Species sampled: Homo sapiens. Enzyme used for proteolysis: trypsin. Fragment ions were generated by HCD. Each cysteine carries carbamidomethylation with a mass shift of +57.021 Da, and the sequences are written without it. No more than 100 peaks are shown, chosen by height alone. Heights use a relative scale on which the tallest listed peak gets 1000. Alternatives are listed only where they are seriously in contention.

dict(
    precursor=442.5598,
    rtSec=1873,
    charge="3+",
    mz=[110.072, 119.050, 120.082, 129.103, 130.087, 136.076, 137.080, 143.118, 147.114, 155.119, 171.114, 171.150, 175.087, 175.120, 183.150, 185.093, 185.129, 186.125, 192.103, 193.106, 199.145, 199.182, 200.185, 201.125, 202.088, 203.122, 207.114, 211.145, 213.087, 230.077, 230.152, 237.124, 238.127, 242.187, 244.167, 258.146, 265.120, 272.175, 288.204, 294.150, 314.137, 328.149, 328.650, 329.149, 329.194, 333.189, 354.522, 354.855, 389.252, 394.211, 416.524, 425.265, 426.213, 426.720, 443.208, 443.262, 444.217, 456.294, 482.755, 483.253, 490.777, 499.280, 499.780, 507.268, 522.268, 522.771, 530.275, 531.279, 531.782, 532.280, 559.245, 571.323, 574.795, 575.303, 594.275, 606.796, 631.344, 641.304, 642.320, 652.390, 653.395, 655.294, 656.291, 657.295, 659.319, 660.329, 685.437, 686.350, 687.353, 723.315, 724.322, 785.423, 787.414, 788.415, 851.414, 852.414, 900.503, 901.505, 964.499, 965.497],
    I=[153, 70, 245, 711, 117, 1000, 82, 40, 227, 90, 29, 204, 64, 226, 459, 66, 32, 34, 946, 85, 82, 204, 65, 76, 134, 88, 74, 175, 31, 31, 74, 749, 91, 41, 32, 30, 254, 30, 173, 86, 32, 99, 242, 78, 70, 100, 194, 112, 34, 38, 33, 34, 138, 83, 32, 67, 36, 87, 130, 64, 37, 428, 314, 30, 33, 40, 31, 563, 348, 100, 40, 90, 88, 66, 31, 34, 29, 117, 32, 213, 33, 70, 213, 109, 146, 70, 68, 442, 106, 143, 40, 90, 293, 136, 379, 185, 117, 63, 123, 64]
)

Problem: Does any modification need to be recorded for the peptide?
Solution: Yes, namely oxidation on M9.

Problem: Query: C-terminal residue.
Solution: Lysine, i.e. K.

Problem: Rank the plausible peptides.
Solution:
1. YTPLKENWM(+15.99)K (prob. 0.99)

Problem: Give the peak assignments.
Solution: y_1-H2O = 129.10, y_1-NH3 = 130.09, Y immonium = 136.08, Y immonium isotope = 137.08, y_1 = 147.11, y_2-CH4SO = 230.15, a_2 = 237.12, a_2 isotope = 238.13, b_2 = 265.12, y_2 = 294.15, y_8 3+ = 354.52, y_8 3+ isotope = 354.86, y_6-CH4SO 2+ = 394.21, y_6 2+ = 426.21, y_7 2+ = 482.76, y_7 2+ isotope = 483.25, y_8-CH4SO 2+ = 499.28, y_8-CH4SO 2+ isotope = 499.78, y_8-H2O 2+ = 522.27, y_8-NH3 2+ = 522.77, y_4-CH4SO = 530.28, y_8 2+ = 531.28, y_8 2+ isotope = 531.78, y_8 2+ 2nd isotope = 532.28, y_4 = 594.28, y_5-CH4SO = 659.32, y_5 = 723.32, y_5 isotope = 724.32, y_6-CH4SO = 787.41, y_6-CH4SO isotope = 788.42, y_6 = 851.41, y_6 isotope = 852.41, y_7-CH4SO = 900.50, y_7-CH4SO isotope = 901.51, y_7 = 964.50, y_7 isotope = 965.50